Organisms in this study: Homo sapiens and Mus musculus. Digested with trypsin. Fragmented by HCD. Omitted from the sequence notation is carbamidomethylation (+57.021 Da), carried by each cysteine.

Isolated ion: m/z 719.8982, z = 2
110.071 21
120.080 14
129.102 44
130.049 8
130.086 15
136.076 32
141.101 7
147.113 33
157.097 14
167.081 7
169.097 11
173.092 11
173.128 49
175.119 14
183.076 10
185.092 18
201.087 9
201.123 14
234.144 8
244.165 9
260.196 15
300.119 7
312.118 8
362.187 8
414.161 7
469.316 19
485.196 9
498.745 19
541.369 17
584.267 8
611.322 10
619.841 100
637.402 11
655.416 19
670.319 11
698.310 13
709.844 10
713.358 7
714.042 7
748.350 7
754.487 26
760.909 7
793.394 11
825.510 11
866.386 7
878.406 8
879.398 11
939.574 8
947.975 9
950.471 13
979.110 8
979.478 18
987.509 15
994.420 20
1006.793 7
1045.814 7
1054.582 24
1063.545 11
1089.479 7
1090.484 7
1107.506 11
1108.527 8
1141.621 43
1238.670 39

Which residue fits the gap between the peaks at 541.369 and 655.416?
A residue mass of 114.043, that of asparagine (N), matches the observed gap of 114.047.

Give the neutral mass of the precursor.
The expression (m/z − 1.00728) × 2 evaluates to 1437.782 Da.

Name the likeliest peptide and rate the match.
TVPSDNAVNPAILK (confidence 0.99)

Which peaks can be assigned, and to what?
147.113: y1, 260.196: y2, 541.369: y5, 655.416: y6, 754.487: y7, 825.510: y8, 1054.582: y10, 1141.621: y11, 1238.670: y12, 619.841: y12^2, 201.123: b2, 129.102: y1-H2O, 130.086: y1-NH3, 611.322: y12-NH3^2, 173.128: a2, 141.101: internal PA-CO, 157.097: internal PS-CO, 167.081: internal PS-H2O, 169.097: internal PA, 185.092: internal PS, 300.119: internal PSD, 414.161: internal PSDN, 485.196: internal PSDNA, 584.267: internal PSDNAV

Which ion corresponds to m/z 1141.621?
m/z 1141.621: y11, the last 11 residues (SDNAVNPAILK), charge 1+.

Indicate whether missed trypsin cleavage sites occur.
Zero missed sites.

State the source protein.
Gamma-aminobutyric acid type B receptor subunit 2 (GABBR2, O75899, Homo sapiens), residues 175 to 188 (shared; other genes: 1).

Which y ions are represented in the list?
y1, y2, y5, y6, y7, y8, y10, y11 and y12.